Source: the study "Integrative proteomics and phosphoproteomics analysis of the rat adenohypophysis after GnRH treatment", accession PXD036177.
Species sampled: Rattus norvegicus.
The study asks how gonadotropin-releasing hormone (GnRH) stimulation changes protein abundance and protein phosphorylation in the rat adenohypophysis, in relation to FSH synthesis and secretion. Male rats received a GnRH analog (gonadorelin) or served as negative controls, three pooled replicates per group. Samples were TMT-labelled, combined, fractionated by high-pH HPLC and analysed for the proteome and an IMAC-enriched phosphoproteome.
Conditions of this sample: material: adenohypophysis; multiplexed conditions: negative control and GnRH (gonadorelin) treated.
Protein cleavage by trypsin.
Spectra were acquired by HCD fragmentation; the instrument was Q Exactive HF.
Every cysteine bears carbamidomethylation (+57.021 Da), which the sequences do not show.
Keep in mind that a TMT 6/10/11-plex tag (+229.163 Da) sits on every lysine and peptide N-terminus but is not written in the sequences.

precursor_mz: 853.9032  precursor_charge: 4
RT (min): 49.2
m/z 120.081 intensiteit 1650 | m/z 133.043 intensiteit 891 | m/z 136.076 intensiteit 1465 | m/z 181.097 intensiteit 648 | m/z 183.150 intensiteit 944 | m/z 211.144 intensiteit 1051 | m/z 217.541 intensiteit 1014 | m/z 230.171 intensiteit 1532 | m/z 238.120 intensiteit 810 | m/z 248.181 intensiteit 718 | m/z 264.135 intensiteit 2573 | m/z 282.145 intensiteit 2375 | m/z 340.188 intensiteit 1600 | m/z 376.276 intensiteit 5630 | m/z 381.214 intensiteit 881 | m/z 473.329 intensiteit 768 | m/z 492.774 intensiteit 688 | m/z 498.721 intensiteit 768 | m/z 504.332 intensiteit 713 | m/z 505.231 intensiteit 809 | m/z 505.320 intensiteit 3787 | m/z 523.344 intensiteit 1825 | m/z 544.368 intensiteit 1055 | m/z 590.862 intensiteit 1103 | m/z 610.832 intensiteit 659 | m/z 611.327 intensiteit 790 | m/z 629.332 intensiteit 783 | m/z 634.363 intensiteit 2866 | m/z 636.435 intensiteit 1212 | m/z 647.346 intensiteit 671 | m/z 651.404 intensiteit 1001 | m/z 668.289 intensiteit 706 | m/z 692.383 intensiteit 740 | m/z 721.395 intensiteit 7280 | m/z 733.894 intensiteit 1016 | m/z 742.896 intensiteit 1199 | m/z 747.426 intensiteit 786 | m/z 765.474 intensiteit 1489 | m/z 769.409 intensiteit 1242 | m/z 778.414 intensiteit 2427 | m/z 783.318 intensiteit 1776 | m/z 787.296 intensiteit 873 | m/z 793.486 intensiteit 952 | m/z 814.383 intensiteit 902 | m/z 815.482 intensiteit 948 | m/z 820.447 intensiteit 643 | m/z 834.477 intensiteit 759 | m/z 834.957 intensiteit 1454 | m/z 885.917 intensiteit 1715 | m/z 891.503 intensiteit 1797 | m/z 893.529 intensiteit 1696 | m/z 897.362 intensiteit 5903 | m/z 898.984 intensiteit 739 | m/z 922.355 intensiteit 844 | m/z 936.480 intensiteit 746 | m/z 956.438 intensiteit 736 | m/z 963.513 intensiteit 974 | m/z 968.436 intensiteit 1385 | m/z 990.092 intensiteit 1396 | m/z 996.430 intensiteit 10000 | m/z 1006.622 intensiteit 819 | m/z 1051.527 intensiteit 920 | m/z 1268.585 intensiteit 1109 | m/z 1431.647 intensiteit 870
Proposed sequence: CDYDNVPTTVFTPLEYGCCGLSEEK
Estimated probability: 99%
Lower-ranked matches: none found
Precursor error: +3.6 ppm | Source protein: Thioredoxin reductase 1, cytoplasmic (Txnrd1, O89049) | Residues: 365-389 | Protein's organism: Rattus norvegicus | Observed mass: 3411.584 Da
Annotated peaks: 120.081 -> Imm-F, 133.043 -> Imm-C(cam), 136.076 -> Imm-Y, 183.150 -> int PL-CO, 211.144 -> int PL, 230.171 -> intact tag, 340.188 -> int PLE, 376.276 -> y1, 505.231 -> b2, 505.320 -> y2, 634.363 -> y3, 668.289 -> b3, 721.395 -> y4, 783.318 -> b4, 834.477 -> y5, 885.917 -> y13 2+, 891.503 -> y6, 897.362 -> b5, 968.436 -> a6, 996.430 -> b6, 1051.527 -> y7, 1268.585 -> y9, 1431.647 -> y10